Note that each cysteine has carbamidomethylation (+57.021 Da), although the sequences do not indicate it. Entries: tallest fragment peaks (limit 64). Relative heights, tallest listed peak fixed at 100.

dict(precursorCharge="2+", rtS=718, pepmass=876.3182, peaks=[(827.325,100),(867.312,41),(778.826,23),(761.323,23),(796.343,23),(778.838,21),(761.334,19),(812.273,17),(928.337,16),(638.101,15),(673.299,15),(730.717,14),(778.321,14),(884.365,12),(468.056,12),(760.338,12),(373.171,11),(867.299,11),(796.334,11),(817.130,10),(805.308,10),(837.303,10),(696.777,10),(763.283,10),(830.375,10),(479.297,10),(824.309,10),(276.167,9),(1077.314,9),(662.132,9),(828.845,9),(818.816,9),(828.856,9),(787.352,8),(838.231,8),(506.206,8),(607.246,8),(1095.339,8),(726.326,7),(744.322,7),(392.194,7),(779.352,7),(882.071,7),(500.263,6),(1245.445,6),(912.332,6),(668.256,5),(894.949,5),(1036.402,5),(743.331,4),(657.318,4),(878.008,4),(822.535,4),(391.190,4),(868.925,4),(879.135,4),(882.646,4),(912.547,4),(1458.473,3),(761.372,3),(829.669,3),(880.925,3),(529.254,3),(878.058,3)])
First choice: KFDHES[Phospho]S[Phospho]PGTDEDK - 0.99
Elemental formula: C66H100N18O34P2
Monoisotopic mass: 1750.6125 Da
Precursor error: +5.4 ppm
Share of listed intensity explained: 40%
Bond coverage: 8 of 13
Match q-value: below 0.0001
Protein: Peptidyl-prolyl cis-trans isomerase G (PPIG, Q13427)
Position in protein: 739-752
Taxon: Homo sapiens
Neutral mass: 1750.622 Da
Order not fixed by the main ion series: H4-E5, P8-G9, D11-K14
Peaks accounted for: 276.167 is b2, 373.171 is y3-18, 391.190 is b3, 506.206 is y4, 607.246 is y5, 726.326 is b6-98, 743.331 is y7-18, 761.334 is y7, 763.283 is y13-98^2+, 812.273 is y13^2+, 824.309 is b6, 827.325 is prec-98^2+, 867.312 is prec-18^2+, 928.337 is y8, 1077.314 is y9-18, 1095.339 is y9, 1458.473 is y12-18

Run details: The biological source of the sample is Homo sapiens. Conditions of this sample: strain: HEK293T; material: cell lysate; extract: TiO2 phosphopeptide enrichment. Cleavage enzyme: trypsin.